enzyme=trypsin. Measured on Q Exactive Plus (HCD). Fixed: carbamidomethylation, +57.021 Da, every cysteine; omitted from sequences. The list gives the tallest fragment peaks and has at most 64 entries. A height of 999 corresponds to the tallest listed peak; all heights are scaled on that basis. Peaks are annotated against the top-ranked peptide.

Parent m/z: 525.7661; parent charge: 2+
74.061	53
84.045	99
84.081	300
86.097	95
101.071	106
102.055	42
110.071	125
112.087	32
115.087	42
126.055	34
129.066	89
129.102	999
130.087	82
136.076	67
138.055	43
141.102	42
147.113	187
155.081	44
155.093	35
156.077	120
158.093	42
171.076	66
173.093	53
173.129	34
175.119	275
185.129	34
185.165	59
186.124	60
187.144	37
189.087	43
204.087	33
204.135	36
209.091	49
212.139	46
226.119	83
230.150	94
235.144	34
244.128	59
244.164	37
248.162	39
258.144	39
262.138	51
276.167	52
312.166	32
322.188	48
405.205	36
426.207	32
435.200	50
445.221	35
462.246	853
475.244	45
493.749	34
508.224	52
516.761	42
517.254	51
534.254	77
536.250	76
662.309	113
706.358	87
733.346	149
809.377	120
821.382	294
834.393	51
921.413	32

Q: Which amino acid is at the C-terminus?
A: Lysine, written K.

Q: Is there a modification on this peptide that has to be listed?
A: Yes. The peptide carries the following: deamidation on N3.

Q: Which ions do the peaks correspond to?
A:
mz,ion
129.10,y1-18
84.08,immonium K-17
821.38,y7
147.11,y1
101.07,immonium Q
84.05,immonium Q-17
86.10,immonium L/I
230.15,b2
706.36,y6
130.09,y1-17
536.25,y4
74.06,a1
517.25,precursor-17^2+
435.20,y3
212.14,b2-18
475.24,y8^2+
516.76,precursor-18^2+
258.14,b5^2+

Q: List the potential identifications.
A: TKN[Deamidated]GITCQK [0.99]